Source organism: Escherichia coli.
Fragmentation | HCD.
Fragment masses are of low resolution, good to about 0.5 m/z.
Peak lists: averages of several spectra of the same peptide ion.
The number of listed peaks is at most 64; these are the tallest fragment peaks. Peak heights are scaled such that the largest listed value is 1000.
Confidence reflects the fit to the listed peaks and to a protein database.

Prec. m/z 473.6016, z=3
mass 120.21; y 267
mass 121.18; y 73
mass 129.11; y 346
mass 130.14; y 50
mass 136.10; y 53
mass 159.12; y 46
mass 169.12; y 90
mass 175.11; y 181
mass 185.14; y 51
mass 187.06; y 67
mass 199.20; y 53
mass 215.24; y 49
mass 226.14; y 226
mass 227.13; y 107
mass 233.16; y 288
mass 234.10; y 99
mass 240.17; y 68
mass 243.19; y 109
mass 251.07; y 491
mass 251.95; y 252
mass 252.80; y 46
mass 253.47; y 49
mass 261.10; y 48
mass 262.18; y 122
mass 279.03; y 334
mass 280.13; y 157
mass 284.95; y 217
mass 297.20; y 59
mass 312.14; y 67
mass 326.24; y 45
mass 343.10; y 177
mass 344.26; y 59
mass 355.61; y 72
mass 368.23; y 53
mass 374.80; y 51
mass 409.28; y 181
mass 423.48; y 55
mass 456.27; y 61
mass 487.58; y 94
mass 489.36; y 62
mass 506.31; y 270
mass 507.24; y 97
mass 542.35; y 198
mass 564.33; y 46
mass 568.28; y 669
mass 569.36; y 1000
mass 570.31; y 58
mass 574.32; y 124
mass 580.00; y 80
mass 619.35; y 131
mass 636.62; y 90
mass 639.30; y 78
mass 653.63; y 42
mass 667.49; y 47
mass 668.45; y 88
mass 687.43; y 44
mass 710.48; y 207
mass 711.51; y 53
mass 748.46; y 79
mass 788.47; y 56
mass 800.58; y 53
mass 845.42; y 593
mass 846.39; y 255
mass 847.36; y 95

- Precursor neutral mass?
  Taking the proton mass 1.00728 off the m/z and then multiplying by 3 gives 1417.783 Da.

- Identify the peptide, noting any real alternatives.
  - FLANKPELPPHR, probability 99%

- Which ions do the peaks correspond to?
  175.11: y1; 233.16: a2; 243.19: b2-H2O; 261.10: b2; 312.14: y2; 374.80: y6²⁺; 409.28: y3; 487.58: y8²⁺; 506.31: y4; 507.24: y4 isotope; 574.32: b5; 580.00: y10²⁺; 619.35: y5; 636.62: y11²⁺; 748.46: y6; 845.42: y7; 846.39: y7 isotope

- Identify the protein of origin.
  UPF0370 protein YpfN (ypfN, Q2EET2), residues 35 to 46.